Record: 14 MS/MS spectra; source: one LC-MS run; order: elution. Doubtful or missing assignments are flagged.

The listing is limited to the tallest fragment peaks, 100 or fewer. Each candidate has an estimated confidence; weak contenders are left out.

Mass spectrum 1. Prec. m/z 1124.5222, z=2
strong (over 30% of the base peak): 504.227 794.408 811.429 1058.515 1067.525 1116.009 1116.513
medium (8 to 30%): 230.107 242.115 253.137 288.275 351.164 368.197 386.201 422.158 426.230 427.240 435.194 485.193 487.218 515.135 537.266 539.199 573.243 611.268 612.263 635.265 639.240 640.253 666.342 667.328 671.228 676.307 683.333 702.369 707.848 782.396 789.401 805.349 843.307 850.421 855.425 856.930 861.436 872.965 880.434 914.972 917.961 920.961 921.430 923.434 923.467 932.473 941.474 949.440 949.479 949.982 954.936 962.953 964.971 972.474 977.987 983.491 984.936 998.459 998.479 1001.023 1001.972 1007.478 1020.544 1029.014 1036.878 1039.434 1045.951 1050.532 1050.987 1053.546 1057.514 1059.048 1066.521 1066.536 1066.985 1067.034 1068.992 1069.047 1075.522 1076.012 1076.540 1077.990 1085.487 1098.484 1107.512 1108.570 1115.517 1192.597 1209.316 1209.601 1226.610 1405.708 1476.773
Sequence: QEKPAEKPAETPVATS(+79.97)PTATD (prob. 98%)
Chemical formula: C92H151N24O39P
Intensity explained: 38%
Cleavages seen: 11 of 20
Stretches of unproven order: Q1-K3, P4-E6, P8-E10, P12-V13, T18-A19, T20-D21
Marked peaks: 368.197 = b3-H2O+, 386.201 = b3+, 426.230 = internal-EKPA, 504.227 = y5+, 537.266 = b5-NH3+, 573.243 = y6-H3PO4+, 671.228 = y6+, 683.333 = b6+, 789.401 = b15++, 794.408 = b7-NH3+, 811.429 = b7+, 843.307 = y8+, 921.430 = b17++, 941.474 = y10-H3PO4+, 962.953 = b18-H2O++, 998.479 = b19-H2O++, 1007.478 = b19++, 1039.434 = y10+, 1075.522 = p-H3PO4++, 1108.570 = b10+, 1115.517 = p-H2O++, 1116.009 = p-NH3++, 1116.513 = p-NH3++ iso1, 1192.597 = b11-NH3+, 1209.601 = b11+, 1405.708 = b13+, 1476.773 = b14+

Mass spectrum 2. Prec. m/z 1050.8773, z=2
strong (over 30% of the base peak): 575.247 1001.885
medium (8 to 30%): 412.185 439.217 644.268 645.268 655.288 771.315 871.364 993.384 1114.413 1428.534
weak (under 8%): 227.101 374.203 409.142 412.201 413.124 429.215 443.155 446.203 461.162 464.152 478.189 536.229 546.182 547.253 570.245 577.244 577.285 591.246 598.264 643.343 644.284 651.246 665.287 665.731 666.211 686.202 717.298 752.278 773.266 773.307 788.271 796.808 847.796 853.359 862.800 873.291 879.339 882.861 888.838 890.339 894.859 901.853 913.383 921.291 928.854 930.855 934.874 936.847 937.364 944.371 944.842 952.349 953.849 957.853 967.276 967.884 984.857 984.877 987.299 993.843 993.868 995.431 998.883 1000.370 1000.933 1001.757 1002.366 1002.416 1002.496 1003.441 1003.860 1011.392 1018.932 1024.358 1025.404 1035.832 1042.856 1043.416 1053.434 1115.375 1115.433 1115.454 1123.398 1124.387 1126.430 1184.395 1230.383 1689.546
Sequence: PEGQYS(+79.97)EDEDTDTDEYK (prob. 99%)
Chemical formula: C83H118N19O43P
Intensity explained: 40%
Cleavages seen: 9 of 16
Stretches of unproven order: G3-Q4, S6-D8, T11-D12, T13-D14, E15-K17
Marked peaks: 227.101 = b2+, 412.185 = b4+, 439.217 = y3+, 478.189 = internal-EGQY, 536.229 = y4-H2O+, 547.253 = a5+, 575.247 = b5+, 644.268 = b6-H3PO4+, 655.288 = y5+, 773.307 = b7-H3PO4+, 853.359 = y7-H2O+, 871.364 = y7+, 888.838 = y15-H3PO4++, 993.843 = y16-NH3++, 1001.885 = p-H3PO4++, 1002.366 = y16++, 1115.375 = b9+, 1115.433 = y9+, 1230.383 = b10+, 1428.534 = y12-H3PO4+, 1689.546 = y13+

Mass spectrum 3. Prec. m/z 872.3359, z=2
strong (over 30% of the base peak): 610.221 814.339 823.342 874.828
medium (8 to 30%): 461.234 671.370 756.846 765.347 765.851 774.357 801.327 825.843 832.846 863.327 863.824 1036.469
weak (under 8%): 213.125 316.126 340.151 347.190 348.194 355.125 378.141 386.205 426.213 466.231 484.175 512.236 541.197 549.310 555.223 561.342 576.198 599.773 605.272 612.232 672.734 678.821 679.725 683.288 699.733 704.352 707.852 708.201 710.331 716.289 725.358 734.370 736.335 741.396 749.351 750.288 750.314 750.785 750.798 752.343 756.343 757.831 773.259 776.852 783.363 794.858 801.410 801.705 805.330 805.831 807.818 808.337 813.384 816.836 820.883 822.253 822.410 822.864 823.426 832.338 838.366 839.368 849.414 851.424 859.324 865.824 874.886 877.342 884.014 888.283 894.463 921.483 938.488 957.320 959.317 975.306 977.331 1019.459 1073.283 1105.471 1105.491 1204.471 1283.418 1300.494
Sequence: KS(+79.97)STGS(+79.97)PTS(+79.97)PLNAEK (prob. 60%) / KSS(+79.97)TGS(+79.97)PTS(+79.97)PLNAEK (prob. 20%) / KSST(+79.97)GS(+79.97)PTS(+79.97)PLNAEK (prob. 10%)
The fragments leave the site open.
Marked peaks, taking the likeliest candidate: 347.190 = y3+, 378.141 = internal-S(+79.97)PL, 386.205 = b4-H3PO4+, 461.234 = y4+, 484.175 = b4+, 541.197 = b5+, 610.221 = b6-H3PO4+, 671.370 = y6+, 708.201 = b6+, 750.288 = b14-H3PO4++, 750.785 = b14-H3PO4++ iso1, 808.337 = b8-H3PO4+, 823.342 = p-H3PO4++, 838.366 = y7+, 863.327 = p-H2O++, 863.824 = p-NH3++, 888.283 = b8-H2O+, 938.488 = y9-H3PO4+, 975.306 = b9-H3PO4+, 1019.459 = y9-NH3+, 1036.469 = y9+, 1073.283 = b9+, 1105.491 = y10-H3PO4+, 1283.418 = b11+

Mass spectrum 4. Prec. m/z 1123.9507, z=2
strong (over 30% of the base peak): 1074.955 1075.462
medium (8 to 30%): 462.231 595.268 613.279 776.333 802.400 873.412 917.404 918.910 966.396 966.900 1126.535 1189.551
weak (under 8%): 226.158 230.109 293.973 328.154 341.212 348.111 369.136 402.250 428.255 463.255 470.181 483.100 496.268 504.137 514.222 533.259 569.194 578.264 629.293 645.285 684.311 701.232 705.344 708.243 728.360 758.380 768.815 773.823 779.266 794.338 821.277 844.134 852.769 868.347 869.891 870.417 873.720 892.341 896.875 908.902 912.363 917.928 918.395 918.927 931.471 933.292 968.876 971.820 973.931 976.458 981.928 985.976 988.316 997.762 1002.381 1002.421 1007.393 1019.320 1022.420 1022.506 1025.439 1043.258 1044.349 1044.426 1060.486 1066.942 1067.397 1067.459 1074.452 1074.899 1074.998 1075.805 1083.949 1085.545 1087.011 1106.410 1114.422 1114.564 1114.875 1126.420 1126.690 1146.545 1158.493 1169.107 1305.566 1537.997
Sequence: GEEPTVYS(+79.97)DEEEPKDESAR (prob. 98%)
Chemical formula: C89H136N23O43P
Intensity explained: 38%
Cleavages seen: 9 of 18
Stretches of unproven order: G1-E3, P4-T5, S8-D9, K14-D15, E16-R19
Marked peaks: 462.231 = y4+, 514.222 = b5+, 595.268 = y10++, 613.279 = b6+, 705.344 = y6+, 768.815 = y13-H3PO4++, 776.333 = b7+, 802.400 = y7+, 917.404 = y16-H3PO4++, 966.396 = y16++, 981.928 = y17-H3PO4++, 1022.420 = y17-NH3++, 1060.486 = y9+, 1074.955 = p-H3PO4++, 1075.462 = p-H3PO4++ iso1, 1189.551 = y10+

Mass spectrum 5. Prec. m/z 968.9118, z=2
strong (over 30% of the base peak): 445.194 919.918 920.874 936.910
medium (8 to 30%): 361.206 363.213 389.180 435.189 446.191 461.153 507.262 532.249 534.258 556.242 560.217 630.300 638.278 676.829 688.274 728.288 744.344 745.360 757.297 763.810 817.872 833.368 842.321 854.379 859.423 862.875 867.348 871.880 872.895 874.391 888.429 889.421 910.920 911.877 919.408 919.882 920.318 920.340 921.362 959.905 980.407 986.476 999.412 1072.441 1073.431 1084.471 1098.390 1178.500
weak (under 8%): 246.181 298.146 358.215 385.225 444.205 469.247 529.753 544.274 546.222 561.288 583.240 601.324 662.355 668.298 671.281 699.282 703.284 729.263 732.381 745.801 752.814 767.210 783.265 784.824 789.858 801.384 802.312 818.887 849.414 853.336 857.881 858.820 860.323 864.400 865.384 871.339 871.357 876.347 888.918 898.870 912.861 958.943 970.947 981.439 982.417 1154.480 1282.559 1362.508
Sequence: GFTEVKS(+79.97)QN(+0.98)GEFM(+15.99)THK (prob. 50%)
Marked peaks: 385.225 = y3+, 435.189 = b4+, 532.249 = y4+, 534.258 = b5+, 546.222 = y9-NH3++, 662.355 = b6+, 703.284 = b12++, 817.872 = y14-H3PO4++, 859.423 = b8-H3PO4+, 865.384 = y7+, 919.918 = p-H3PO4++, 936.910 = p-CH4SO++, 959.905 = p-H2O++, 980.407 = y8+, 1072.441 = b9+

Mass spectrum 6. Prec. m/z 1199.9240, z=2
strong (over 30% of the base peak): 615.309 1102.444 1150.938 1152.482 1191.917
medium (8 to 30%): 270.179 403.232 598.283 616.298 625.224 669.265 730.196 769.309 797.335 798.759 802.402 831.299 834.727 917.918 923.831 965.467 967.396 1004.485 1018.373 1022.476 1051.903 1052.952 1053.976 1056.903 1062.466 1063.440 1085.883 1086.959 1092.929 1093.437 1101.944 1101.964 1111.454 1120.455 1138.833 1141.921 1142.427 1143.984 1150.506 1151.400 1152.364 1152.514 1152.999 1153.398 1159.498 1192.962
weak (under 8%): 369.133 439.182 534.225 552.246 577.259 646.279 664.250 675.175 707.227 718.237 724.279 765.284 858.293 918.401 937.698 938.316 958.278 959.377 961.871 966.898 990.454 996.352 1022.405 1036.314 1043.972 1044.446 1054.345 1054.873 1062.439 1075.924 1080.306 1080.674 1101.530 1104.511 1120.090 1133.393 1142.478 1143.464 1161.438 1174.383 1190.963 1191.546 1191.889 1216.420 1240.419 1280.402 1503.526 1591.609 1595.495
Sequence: TEARS(+79.97)S(+79.97)DEENGPPSS(+79.97)PDLDR (prob. 30%) / T(+79.97)EARSS(+79.97)DEENGPPSS(+79.97)PDLDR (prob. 25%) / T(+79.97)EARS(+79.97)SDEENGPPSS(+79.97)PDLDR (prob. 15%)
The fragments leave the site open.
Marked peaks, taking the likeliest candidate: 403.232 = y3+, 598.283 = y5-NH3+, 615.309 = y5+, 625.224 = b5+, 765.284 = y6-NH3+, 938.316 = b8-H3PO4+, 965.467 = y9-H3PO4+, 1022.476 = y10-H3PO4+, 1036.314 = b8+, 1063.440 = y9+, 1102.444 = y10-H2O+, 1120.455 = y10+, 1150.938 = p-H3PO4++

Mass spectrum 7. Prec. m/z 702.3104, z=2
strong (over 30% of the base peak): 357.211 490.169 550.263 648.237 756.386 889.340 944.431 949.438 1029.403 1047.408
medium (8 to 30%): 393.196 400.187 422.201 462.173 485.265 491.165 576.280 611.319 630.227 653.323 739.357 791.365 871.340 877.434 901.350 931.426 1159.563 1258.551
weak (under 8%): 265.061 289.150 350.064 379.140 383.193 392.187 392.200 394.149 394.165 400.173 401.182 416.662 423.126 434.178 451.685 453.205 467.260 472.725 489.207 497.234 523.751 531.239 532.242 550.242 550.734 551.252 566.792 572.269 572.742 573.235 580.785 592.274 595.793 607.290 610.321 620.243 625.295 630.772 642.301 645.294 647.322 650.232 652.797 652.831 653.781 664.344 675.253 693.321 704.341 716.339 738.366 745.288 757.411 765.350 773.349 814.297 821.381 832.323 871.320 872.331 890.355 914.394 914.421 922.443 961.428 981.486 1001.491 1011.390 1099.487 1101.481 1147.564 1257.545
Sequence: ASPS(+79.97)PQPSSQPLQ (prob. 55%) / AS(+79.97)PSPQPSSQPLQ (prob. 45%)
The fragments leave the site open.
Marked peaks, taking the likeliest candidate: 357.211 = y3+, 422.201 = b5-H3PO4+, 423.126 = b4+, 467.260 = y4-H2O+, 485.265 = y4+, 490.169 = internal-PS(+79.97)PQ, 497.234 = internal-PQPSS, 550.263 = b6-H3PO4+, 610.321 = internal-PSSQPL, 620.243 = a6+, 625.295 = internal-PQPSSQ, 630.227 = b6-H2O+, 642.301 = y6-NH3+, 648.237 = b6+, 653.323 = p-H3PO4++, 738.366 = y7-H2O+, 739.357 = y7-NH3+, 745.288 = b7+, 756.386 = y7+, 821.381 = b9-H3PO4+, 832.323 = b8+, 901.350 = b9-H2O+, 949.438 = b10-H3PO4+, 981.486 = y9+, 1029.403 = b10-H2O+, 1047.408 = b10+, 1147.564 = y11-H3PO4+, 1159.563 = b12-H3PO4+, 1257.545 = b12+

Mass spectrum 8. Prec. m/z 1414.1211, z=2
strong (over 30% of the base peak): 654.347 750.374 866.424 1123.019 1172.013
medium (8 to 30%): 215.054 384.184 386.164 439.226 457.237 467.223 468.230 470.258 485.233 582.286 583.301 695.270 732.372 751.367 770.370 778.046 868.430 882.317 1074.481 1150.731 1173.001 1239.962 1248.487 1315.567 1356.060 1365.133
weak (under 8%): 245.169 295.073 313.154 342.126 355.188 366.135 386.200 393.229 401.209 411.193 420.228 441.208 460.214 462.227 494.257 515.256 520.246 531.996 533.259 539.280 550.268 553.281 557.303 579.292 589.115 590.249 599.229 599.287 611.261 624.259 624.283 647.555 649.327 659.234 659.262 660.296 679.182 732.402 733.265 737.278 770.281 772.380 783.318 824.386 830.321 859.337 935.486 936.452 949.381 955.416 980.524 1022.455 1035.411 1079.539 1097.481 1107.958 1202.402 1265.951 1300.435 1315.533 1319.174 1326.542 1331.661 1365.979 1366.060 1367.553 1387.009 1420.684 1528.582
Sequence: TPGTGAPPAPGDFSGEGS(+79.97)QGLPDPSPEPK (prob. 60%) / TPGTGAPPAPGDFS(+79.97)GEGSQGLPDPSPEPK (prob. 30%)
The fragments leave the site open.
Marked peaks, taking the likeliest candidate: 384.184 = internal-PGTGA, 457.237 = a6+, 467.223 = b6-H2O+, 470.258 = y4+, 485.233 = b6+, 539.280 = y5-H2O+, 582.286 = b7+, 654.347 = y6+, 732.372 = b9-H2O+, 750.374 = b9+, 751.367 = y7-H2O+, 866.424 = y8+, 1074.481 = y22-H3PO4++, 1123.019 = y23-H3PO4++, 1172.013 = y23++, 1365.133 = p-H3PO4++

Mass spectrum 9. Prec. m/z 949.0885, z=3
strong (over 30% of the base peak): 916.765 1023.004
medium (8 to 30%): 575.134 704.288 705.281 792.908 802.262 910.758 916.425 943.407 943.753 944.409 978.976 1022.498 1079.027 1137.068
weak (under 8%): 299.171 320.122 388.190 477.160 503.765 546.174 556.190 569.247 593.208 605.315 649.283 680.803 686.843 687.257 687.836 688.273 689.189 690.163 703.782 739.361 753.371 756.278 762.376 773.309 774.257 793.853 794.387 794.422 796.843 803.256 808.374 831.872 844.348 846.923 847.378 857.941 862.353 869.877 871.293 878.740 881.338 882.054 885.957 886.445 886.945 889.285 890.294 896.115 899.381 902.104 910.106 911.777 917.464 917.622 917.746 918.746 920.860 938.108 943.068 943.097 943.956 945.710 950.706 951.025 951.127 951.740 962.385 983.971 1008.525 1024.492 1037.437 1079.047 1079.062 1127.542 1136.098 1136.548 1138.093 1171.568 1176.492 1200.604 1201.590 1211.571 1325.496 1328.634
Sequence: DS(+79.97)YENLSADGEVLHTQGPVDGSLYAK (prob. 90%)
Chemical formula: C119H182N31O48P
Intensity explained: 37%
Cleavages seen: 11 of 25
Stretches of unproven order: D1-Y3, A8-D9, G10-E11, V12-L13, H14-Q16, G17-V19, D20-S22, L23-K26
Marked peaks: 477.160 = b4-H3PO4+, 503.765 = y10++, 575.134 = b4+, 686.843 = y13++, 689.189 = b5+, 704.288 = b6-H3PO4+, 753.371 = y7+, 792.908 = y15++, 802.262 = b6+, 862.353 = b8-H3PO4+, 871.293 = b7-H2O+, 885.957 = y17++, 889.285 = b7+, 916.425 = p-H3PO4+++, 943.097 = p-H2O+++, 943.407 = p-NH3+++, 978.976 = y19++, 1022.498 = y20++, 1023.004 = y20++ iso1, 1079.047 = y21++, 1127.542 = y22-NH3++, 1176.492 = b22++, 1200.604 = y23++

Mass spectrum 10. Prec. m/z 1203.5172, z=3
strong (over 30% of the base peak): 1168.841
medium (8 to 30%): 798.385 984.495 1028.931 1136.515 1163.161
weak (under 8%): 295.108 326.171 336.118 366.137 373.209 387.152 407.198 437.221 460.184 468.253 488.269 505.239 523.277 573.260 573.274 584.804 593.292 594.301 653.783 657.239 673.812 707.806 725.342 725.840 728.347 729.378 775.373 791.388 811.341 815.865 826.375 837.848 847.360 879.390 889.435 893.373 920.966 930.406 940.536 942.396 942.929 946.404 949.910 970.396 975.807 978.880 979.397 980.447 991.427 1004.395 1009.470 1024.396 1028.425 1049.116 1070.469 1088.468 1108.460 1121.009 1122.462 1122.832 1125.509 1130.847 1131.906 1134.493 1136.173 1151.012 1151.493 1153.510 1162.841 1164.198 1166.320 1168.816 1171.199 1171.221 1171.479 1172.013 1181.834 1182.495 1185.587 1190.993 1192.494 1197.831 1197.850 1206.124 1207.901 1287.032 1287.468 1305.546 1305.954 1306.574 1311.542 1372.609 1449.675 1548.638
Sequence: unknown

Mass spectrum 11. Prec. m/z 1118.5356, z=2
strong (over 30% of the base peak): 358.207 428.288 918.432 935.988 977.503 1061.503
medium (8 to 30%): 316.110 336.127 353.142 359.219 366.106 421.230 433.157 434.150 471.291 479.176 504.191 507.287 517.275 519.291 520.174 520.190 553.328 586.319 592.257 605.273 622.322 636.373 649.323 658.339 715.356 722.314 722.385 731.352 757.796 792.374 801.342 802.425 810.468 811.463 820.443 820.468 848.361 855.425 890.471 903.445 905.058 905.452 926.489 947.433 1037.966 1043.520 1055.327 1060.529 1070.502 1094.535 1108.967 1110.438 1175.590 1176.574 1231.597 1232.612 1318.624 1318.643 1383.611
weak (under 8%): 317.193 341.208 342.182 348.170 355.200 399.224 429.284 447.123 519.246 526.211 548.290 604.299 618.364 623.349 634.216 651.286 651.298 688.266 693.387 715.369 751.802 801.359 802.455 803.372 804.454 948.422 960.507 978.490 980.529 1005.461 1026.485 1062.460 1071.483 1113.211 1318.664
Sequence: PST(+79.97)PGLSVVSGISATSEDIPNK (prob. 80%) / PS(+79.97)TPGLSVVSGISATSEDIPNK (prob. 15%)
The fragments leave the site open.
Marked peaks, taking the likeliest candidate: 358.207 = y3+, 366.106 = b3+, 433.157 = internal-TSED, 471.291 = y4+, 520.174 = b5+, 553.328 = internal-PGLSVV, 586.319 = y5+, 622.322 = b7-H3PO4+, 715.356 = y6+, 801.359 = b8-H2O+, 802.425 = y16++, 820.468 = b9-H3PO4+, 903.445 = y8+, 918.432 = b9+, 935.988 = y19++, 977.503 = y20-H3PO4++, 1005.461 = b10+, 1026.485 = y20++, 1043.520 = y10-H2O+, 1061.503 = y10+, 1175.590 = b12+, 1231.597 = y12+, 1318.643 = y13+

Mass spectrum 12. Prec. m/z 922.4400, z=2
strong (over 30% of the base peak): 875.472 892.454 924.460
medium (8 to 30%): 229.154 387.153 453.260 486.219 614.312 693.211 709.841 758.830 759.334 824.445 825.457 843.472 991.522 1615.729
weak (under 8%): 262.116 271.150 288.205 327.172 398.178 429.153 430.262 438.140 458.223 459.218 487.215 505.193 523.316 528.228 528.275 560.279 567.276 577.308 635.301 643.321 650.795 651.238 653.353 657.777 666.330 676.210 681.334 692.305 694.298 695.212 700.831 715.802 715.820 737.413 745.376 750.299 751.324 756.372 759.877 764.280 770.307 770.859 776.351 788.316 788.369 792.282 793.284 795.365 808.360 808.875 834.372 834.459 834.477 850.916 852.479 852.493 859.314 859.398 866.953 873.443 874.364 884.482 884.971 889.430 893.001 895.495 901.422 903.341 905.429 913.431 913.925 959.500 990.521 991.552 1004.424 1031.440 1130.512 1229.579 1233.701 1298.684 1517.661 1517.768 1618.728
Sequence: SPSDVKPLPS(+79.97)PDTDVPL (prob. 98%)
Chemical formula: C78H127N18O31P
Intensity explained: 31%
Cleavages seen: 8 of 16
Stretches of unproven order: S1-D4, P7-L8, P9-S10, P11-D12, T13-D14, P16-L17
Marked peaks: 229.154 = y2+, 387.153 = b4+, 458.223 = a5+, 486.219 = b5+, 528.228 = internal-PDTDV, 614.312 = b6+, 650.795 = b12++, 692.305 = b13-H2O++, 693.211 = internal-PS(+79.97)PDTD, 709.841 = b14-H3PO4++, 756.372 = y7+, 758.830 = b14++, 759.334 = b14++ iso1, 808.360 = b15++, 824.445 = b8+, 873.443 = p-H3PO4++, 913.431 = p-H2O++, 913.925 = p-NH3++, 990.521 = b10-H3PO4+, 991.522 = b10-H3PO4+ iso1, 1517.768 = b15-H3PO4+, 1615.729 = b15+

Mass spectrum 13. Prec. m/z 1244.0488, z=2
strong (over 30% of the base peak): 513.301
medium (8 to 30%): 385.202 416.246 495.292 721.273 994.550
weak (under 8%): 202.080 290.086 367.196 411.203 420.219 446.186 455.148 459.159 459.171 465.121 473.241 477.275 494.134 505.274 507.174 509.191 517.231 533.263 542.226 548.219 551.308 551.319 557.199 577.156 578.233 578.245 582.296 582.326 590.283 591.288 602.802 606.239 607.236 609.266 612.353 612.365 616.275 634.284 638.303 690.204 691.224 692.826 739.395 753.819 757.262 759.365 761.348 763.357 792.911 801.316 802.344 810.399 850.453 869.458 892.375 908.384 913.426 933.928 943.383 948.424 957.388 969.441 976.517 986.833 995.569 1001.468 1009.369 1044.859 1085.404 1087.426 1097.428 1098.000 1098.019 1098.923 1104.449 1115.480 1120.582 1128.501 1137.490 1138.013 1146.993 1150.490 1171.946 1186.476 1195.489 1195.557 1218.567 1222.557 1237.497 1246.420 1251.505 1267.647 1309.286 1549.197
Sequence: FEDDVDSGGSLFGS(+79.97)PPTSVPPATK (prob. 90%)
Chemical formula: C106H160N25O42P
Intensity explained: 40%
Cleavages seen: 9 of 23
Stretches of unproven order: F1-D4, S7-S10, L11-F12, G13-S14, P15-S18, P21-K24
Marked peaks: 202.080 = internal-SGG, 367.196 = internal-PPAT, 416.246 = y4+, 459.171 = internal-EDDV, 495.292 = y5-H2O+, 507.174 = b4+, 513.301 = y5+, 578.245 = a5+, 606.239 = b5+, 612.365 = y6+, 721.273 = b6+, 994.550 = y10+, 1009.369 = b10+, 1104.449 = b11-H2O+, 1120.582 = y12-H3PO4+, 1218.567 = y12+, 1251.505 = b12-H2O+, 1267.647 = y13-H3PO4+

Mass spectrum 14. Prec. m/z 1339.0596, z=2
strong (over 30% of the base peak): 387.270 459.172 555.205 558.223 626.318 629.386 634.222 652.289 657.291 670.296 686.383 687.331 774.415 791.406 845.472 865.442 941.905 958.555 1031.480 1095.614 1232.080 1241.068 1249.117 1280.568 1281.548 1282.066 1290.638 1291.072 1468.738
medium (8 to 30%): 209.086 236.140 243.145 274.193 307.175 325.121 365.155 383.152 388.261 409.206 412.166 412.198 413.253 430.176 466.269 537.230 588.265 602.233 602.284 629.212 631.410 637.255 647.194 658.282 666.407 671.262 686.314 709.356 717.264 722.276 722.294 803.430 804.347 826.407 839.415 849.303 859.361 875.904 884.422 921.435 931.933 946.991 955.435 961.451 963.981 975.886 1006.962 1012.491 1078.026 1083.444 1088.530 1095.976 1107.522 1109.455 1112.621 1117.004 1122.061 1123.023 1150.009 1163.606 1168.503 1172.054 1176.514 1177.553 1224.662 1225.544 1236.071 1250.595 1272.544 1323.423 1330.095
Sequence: EPSSSS(+79.97)LC(+57.02)S(+79.97)IDEEHLTDIEIVR at M+1 (prob. 25%) / EPSS(+79.97)SSLC(+57.02)S(+79.97)IDEEHLTDIEIVR at M+1 (prob. 20%) / EPSSS(+79.97)SLC(+57.02)S(+79.97)IDEEHLTDIEIVR at M+1 (prob. 15%) / EPS(+79.97)SSSLC(+57.02)S(+79.97)IDEEHLTDIEIVR at M+1 (prob. 10%)
The fragments leave the site open.
Marked peaks, taking the likeliest candidate: 274.193 = y2+, 383.152 = b4-H2O+, 387.270 = y3+, 629.386 = y5+, 670.296 = b7-H3PO4+, 791.406 = y13++, 845.472 = y7+, 958.555 = y8+, 1095.614 = y9+, 1176.514 = y20-H3PO4++, 1224.662 = y10+, 1323.423 = b11+, 1468.738 = y12+

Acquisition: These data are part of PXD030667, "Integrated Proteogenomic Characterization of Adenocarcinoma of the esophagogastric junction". The sample derives from Homo sapiens. Enzymatic digestion was performed using trypsin. Data acquired on autoflex.